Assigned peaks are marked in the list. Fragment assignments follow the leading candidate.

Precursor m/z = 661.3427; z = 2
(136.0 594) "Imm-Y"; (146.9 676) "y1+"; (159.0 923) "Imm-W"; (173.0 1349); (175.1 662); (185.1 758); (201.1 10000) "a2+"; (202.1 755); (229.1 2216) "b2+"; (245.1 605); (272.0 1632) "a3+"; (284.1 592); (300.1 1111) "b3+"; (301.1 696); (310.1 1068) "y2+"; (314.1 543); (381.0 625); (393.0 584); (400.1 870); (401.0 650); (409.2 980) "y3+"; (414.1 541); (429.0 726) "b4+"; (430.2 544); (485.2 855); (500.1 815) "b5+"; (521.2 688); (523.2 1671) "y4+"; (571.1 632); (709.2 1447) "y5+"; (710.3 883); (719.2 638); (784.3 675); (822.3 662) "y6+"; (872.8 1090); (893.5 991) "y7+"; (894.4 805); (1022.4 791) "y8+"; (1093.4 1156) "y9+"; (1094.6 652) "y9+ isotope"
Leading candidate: DIAEAIWNVYK
Chance of being right: 99%
Theoretical neutral mass: 1320.6714 Da; Mass error: -0.4 ppm; Protein match: Short-chain dehydrogenase/reductase SDR (Tery_3453, Q10YX9); Organism: Trichodesmium erythraeum; Neutral mass: 1320.671 Da; Stretches of unproven order: D1-I2

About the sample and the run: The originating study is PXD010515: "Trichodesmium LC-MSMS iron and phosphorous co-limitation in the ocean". Biological source: Trichodesmium erythraeum IMS101. Recorded for this sample: strain: IMS101. The protease used was trypsin. The measurements were made on Orbitrap Fusion. Fragment tolerance: 0.5 m/z.